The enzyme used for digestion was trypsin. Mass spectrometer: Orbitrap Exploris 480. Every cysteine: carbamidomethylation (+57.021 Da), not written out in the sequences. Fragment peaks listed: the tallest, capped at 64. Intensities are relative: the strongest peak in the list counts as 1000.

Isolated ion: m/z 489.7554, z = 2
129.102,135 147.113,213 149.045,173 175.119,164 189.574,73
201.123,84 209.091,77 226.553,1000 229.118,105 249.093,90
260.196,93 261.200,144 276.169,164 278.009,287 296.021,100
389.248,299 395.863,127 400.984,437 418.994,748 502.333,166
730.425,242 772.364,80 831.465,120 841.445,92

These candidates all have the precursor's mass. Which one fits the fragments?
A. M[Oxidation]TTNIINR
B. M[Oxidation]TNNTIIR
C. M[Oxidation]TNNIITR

Answer C: M[Oxidation]TNNIITR. Matching the b and y ions to the spectrum gives 4 for A, 5 for B and 7 for C.

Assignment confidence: 0.99
Fragment ions:
mz,ion
175.119,y1
249.093,b2
276.169,y2
389.248,y3
502.333,y4
730.425,y6
831.465,y7